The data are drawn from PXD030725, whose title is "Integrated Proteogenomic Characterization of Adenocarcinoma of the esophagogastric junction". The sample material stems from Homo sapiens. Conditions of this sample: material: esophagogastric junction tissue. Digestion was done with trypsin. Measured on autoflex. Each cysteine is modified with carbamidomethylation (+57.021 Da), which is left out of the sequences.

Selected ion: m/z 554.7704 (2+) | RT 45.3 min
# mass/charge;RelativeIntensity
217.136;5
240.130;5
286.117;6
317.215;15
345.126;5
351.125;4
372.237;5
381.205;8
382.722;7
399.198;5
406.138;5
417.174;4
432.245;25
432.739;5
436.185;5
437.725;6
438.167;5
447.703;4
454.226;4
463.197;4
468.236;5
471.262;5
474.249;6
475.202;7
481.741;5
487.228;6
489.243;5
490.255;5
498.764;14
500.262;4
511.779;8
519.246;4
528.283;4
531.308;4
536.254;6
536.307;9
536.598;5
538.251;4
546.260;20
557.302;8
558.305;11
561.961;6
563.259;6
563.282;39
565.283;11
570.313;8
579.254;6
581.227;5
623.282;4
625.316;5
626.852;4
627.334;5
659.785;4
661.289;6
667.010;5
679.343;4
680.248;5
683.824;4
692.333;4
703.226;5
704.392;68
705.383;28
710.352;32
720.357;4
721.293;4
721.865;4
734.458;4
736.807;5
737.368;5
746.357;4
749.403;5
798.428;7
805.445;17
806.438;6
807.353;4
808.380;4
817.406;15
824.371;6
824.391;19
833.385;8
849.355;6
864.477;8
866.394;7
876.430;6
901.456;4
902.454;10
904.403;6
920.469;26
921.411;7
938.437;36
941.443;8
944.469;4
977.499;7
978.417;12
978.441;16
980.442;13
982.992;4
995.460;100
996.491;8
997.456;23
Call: IGNNFMDGLK
ID confidence: 99%
Next best: n/a
Modifications: none
Monoisotopic mass: 1107.5383 Da
Intensity explained: 33%
Cleavages seen: 8 of 9
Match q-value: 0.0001
Measured neutral mass: 1107.526 Da
Order not shown by the fragments: L9-K10
Identified fragments: 317.215 is y3 | 432.245 is y4 | 563.282 is y5 | 710.352 is y6 | 824.391 is y7 | 938.437 is y8 | 995.460 is y9 | 399.198 is b4 | 546.260 is b5 | 849.355 is b8 | 692.333 is y6-H2O | 921.411 is y8-NH3 | 978.441 is y9-NH3